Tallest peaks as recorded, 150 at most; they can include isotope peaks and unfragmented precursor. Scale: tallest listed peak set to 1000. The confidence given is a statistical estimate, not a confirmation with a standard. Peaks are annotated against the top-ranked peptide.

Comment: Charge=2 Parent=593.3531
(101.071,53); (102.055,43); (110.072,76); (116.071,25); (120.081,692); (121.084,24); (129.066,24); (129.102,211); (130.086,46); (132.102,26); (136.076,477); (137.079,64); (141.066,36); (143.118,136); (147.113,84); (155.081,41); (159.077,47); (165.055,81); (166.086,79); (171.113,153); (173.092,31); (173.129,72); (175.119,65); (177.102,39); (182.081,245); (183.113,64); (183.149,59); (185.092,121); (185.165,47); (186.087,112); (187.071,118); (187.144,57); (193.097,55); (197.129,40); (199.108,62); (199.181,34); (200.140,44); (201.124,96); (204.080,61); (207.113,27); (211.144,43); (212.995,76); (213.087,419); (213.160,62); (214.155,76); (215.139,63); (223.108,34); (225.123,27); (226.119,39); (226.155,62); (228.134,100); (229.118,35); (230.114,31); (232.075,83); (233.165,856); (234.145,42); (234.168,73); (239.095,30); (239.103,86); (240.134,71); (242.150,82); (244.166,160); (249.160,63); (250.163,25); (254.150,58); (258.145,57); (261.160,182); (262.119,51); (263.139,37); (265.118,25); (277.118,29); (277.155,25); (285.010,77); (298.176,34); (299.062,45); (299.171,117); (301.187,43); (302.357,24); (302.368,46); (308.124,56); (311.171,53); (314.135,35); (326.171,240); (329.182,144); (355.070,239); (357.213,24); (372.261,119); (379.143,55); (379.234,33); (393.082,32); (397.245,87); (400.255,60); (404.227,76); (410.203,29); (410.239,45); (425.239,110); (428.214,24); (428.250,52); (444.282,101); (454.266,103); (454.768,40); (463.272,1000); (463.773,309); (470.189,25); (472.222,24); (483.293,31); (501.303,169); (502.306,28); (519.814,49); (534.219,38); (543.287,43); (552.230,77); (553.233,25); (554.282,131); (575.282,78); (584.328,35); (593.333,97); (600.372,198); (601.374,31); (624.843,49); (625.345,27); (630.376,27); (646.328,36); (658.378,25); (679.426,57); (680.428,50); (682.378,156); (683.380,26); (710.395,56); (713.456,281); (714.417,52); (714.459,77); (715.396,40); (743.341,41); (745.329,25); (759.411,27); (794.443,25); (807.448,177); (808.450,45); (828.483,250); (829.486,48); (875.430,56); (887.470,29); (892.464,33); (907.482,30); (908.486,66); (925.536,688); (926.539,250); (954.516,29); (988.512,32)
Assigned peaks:
  102.055 Imm-E
  120.081 Imm-F
  121.084 Imm-F M+1
  129.102 y1-H2O
  130.086 y1-NH3
  147.113 y1
  183.149 int. LP-CO
  185.092 int. PD-CO
  185.165 int. LV-CO
  201.124 int. DL-CO
  211.144 int. LP
  213.087 int. PD
  213.160 int. LV
  226.155 y2-H2O
  229.118 int. DL
  233.165 a2
  234.168 a2 M+1
  240.134 int. EK-H2O
  244.166 y2
  258.145 int. EK
  261.160 b2
  326.171 int. LPD
  357.213 int. VEK
  372.261 y3
  425.239 int. PDLV
  454.266 y8-H2O++
  454.768 y8-H2O++ M+1
  463.272 y8++
  463.773 y8++ M+1
  483.293 y4-H2O
  501.303 y4
  502.306 y4 M+1
  519.814 y9++
  554.282 int. PDLVE
  600.372 y5
  601.374 y5 M+1
  682.378 int. PDLVEK
  683.380 int. PDLVEK M+1
  713.456 y6
  714.459 y6 M+1
  828.483 y7
  829.486 y7 M+1
  925.536 y8
  926.539 y8 M+1
Possible sequences: {"FLPDLVEKPK": "90%"}
Modified residues: none
Calculated mass: 1184.6805 Da
Share of listed intensity explained: 55%
Cleavages seen: 9 of 9
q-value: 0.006
Precursor neutral mass: 1184.692 Da
Stretches of unproven order: none

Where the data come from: Sample: Legionella pneumophila. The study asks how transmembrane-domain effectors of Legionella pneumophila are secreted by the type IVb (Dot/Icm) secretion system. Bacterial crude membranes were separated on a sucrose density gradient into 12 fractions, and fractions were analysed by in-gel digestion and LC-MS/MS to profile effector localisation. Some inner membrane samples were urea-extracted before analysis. Digestion enzyme: trypsin. The instrument in this experiment was Q Exactive; ions were fragmented by HCD.